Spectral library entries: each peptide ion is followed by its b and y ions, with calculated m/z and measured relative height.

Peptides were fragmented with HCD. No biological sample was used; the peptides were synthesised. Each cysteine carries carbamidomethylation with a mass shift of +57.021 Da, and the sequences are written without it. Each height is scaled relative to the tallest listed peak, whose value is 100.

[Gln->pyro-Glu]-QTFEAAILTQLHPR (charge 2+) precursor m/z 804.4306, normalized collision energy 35
175.119 10 y1
213.087 2 b2
272.172 65 y2
360.155 22 b3
409.231 30 y3
432.756 4 y7^2+
489.198 69 b4
489.298 3 y8^2+
522.315 15 y4
524.817 3 y9^2+
560.235 89 b5
560.335 5 y10^2+
624.857 1 y11^2+
631.272 56 b6
650.373 19 y5
744.356 15 b7
751.421 64 y6
857.440 2 b8
864.505 100 y7
958.488 2 b9
977.589 60 y8
1048.626 52 y9
1119.663 26 y10
1199.631 2 b11
1248.706 5 y11
1336.690 1 b12

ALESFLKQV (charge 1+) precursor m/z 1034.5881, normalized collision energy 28
185.128 10 b2
246.145 11 y2
314.171 11 b3
374.240 67 y3
487.324 24 y4
548.271 53 b5
634.392 11 y5
661.356 55 b6
721.424 17 y6
789.451 21 b7
850.467 5 y7
917.509 100 b8

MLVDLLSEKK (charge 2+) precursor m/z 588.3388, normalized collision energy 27
245.132 83 b2
275.208 15 y2
344.200 11 b3
359.229 2 y6^2+
404.250 3 y3
459.227 12 b4
466.277 33 y8^2+
491.282 19 y4
522.819 23 y9^2+
572.311 7 b5
604.366 20 y5
685.395 4 b6
717.451 20 y6
772.427 1 b7
832.477 58 y7
901.470 2 b8
931.546 100 y8
1029.565 1 b9
1044.630 16 y9

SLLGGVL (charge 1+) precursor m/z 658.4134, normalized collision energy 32
132.102 4 y1
201.123 100 b2
231.170 15 y2
288.192 5 y3
314.207 31 b3
345.213 20 y4
371.229 17 b4
428.250 57 b5
458.297 25 y5
527.319 42 b6
571.381 2 y6

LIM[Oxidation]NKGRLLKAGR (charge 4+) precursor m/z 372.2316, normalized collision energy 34
152.092 2 y3^2+
175.119 44 y1
216.140 3 y4^2+
227.175 5 b2
232.140 15 y2
303.178 39 y3
329.224 2 y6^2+
337.189 4 b6^2+
371.572 12 y10^3+
374.211 2 b3
407.275 3 y7^2+
415.239 9 b7^2+
420.584 43 y11^3+
431.272 27 y4
435.785 71 y8^2+
458.278 29 y12^3+
499.833 54 y9^2+
544.357 8 y5
556.854 100 y10^2+
630.372 30 y11^2+
657.441 6 y6

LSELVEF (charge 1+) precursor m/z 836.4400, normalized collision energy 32
166.086 6 y1
201.123 24 b2
295.129 4 y2
330.166 100 b3
394.197 4 y3
443.250 41 b4
542.318 6 b5